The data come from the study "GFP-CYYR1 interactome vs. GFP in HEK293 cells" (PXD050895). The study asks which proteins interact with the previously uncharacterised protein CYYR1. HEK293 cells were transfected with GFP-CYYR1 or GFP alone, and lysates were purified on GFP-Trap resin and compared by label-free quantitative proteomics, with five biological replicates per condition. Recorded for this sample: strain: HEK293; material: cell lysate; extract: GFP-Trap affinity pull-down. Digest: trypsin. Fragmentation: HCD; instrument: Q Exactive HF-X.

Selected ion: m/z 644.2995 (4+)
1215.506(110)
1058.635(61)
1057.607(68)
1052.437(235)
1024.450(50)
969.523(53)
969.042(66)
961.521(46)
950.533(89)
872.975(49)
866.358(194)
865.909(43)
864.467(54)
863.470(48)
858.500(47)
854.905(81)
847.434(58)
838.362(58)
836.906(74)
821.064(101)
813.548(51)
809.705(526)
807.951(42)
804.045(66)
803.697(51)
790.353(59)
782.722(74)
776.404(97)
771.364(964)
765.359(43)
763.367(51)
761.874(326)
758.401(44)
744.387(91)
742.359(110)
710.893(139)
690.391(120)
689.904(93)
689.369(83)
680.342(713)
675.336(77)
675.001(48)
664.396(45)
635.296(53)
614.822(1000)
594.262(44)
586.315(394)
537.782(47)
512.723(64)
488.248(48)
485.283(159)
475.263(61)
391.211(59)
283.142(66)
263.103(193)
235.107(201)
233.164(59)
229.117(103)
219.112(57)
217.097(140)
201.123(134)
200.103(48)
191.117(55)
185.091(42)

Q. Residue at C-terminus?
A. Arginine [R].

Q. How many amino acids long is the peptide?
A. It contains 22 residues.

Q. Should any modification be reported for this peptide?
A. No, none to report.

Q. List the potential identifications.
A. FDSSDRSAWYMGPVSRQEAQTR (prob. 0.99)

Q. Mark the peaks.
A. y11^2 614.82, y20^3 771.36, y12^2 680.34, y21^3 809.71, y10^2 586.32, y13^2 761.87, b9 1052.44, a2 235.11, b8 866.36, b2 263.10, y19^3 742.36, b10 1215.51, y14^2 854.91, y17^3 iso1 675.34, y4 475.26, y10^3 391.21, a8 838.36, a9 1024.45, y8^2 488.25, internal-AQ 200.10, y17^3 675.00, y9^2 537.78

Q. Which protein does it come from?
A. Crk-like protein (CRKL, P46109), residues 6 to 27.

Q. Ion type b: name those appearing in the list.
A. b2, b8, b9 and b10.

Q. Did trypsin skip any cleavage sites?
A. 2 missed: after R6 and R16.

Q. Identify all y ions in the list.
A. y4, y8, y9, y10, y11, y12, y13, y14, y17, y19, y20 and y21.